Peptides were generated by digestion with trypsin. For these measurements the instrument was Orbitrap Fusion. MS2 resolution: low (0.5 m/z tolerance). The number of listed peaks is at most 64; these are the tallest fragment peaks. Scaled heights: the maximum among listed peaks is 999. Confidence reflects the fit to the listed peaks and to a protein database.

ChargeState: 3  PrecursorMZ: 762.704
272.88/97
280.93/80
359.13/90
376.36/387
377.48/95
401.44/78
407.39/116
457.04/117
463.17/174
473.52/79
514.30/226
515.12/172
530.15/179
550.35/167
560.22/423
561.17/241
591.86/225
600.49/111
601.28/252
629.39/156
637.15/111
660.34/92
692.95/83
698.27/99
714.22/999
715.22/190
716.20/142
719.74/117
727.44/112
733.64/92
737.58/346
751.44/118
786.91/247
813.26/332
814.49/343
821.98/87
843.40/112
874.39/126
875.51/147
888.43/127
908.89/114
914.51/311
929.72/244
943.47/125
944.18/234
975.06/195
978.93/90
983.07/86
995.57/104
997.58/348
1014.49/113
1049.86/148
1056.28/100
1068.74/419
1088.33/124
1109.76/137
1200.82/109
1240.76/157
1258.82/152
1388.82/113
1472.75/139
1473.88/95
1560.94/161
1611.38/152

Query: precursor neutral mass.
2285.090 Da, from (m/z − 1.00728) × 3.

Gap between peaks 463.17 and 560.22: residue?
The match is proline (P): gap 97.05, residue mass 97.05.

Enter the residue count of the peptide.
20 amino acid residues.

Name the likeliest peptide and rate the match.
(+42.01)-SAEAEAIVTTATADVSS(+79.97)PSK(+229.16) (prob. 95%)

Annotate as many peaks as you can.
b7 = 714.22, y3 = 560.22, y1 = 376.36, y12++ = 737.58, y5 = 814.49, b8 = 813.26, b9 = 914.51, b6 = 601.28, y13++ = 786.91, b7 isotope = 715.22, b5 = 530.15, y2 = 463.17, y8++ = 550.35, y4-H3PO4 = 629.39, b15 = 1472.75, y16++ = 943.47, y14++ = 843.40, y4 = 727.44, b15 isotope = 1473.88, y1 isotope = 377.48, y1-NH3 or y5-H3PO4++ = 359.13, y17++ = 978.93, y3++ = 280.93, b4 = 401.44

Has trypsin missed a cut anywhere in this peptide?
Missed cleavages: none.

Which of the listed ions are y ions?
y1, y2, y3, y4, y5, y8, y12, y13, y14, y16 and y17.